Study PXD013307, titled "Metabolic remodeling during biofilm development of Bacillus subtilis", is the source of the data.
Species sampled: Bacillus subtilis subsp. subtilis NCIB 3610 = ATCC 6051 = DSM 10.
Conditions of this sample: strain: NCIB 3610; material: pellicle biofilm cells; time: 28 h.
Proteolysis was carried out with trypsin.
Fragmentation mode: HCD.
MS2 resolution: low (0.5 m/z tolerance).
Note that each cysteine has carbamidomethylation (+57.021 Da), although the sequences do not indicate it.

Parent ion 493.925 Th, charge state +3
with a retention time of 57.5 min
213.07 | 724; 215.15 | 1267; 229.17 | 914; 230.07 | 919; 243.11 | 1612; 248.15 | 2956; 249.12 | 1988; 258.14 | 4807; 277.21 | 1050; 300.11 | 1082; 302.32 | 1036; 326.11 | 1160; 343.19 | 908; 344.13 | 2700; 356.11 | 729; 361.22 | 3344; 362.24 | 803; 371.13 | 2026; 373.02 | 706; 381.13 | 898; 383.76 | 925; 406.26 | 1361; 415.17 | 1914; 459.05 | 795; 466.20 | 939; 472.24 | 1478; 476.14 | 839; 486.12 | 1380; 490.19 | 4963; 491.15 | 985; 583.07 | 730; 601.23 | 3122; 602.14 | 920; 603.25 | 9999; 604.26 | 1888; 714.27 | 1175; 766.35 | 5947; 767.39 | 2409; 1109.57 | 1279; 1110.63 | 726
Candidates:
  DAALDDLYLELTK (99%)
Modifications: none; Elemental formula: C66H106N14O24; Cleavages seen: 9 of 12; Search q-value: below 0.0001; Protein's organism: Bacillus subtilis; Observed mass: 1478.753 Da; Order not fixed by the main ion series: D1-A3, T12-K13
Fragment assignments: 230.07 a3 or y2-H2O; 248.15 y2; 258.14 b3; 302.32 y5++; 343.19 y3-H2O or a4; 344.13 y3-NH3; 361.22 y3; 362.24 y3 M+1; 371.13 b4; 383.76 y6++; 472.24 y4-H2O; 486.12 b5; 490.19 y4; 491.15 y4 M+1; 583.07 b6-H2O; 601.23 b6; 602.14 b6 M+1; 603.25 y5; 604.26 y5 M+1; 714.27 b7; 766.35 y6; 767.39 y6 M+1; 1109.57 y9; 1110.63 y9 M+1